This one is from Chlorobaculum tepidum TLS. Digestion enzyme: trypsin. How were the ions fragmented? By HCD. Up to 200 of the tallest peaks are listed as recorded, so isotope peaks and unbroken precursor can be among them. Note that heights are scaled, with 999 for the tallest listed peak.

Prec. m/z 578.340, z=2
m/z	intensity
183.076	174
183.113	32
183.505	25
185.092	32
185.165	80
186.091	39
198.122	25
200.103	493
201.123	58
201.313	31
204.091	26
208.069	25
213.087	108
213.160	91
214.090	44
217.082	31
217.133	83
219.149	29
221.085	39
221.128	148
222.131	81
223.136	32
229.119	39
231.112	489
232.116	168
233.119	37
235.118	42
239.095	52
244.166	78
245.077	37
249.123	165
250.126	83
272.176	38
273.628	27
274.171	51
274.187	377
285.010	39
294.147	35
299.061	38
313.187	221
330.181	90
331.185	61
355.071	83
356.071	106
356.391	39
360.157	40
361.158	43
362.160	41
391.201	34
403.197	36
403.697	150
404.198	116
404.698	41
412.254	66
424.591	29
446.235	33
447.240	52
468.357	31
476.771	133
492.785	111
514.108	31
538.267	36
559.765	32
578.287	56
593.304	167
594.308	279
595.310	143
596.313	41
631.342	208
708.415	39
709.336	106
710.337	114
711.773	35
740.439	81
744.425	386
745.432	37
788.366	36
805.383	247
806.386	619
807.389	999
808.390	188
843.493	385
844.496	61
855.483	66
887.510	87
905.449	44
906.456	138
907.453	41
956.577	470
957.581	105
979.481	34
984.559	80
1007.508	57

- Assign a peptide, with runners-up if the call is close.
  AQLVILEDVR (0.99)

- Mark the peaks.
    274.187 y2
  631.342 y5
  744.425 y6
  843.493 y7
  956.577 y8
  200.103 b2
  313.187 b3
  412.254 b4
  183.076 b2-NH3
  745.432 y6 isotope
  844.496 y7 isotope
  957.581 y8 isotope

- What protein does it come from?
  DHH family protein (CT1181, Q8KD73), residues 335 to 344.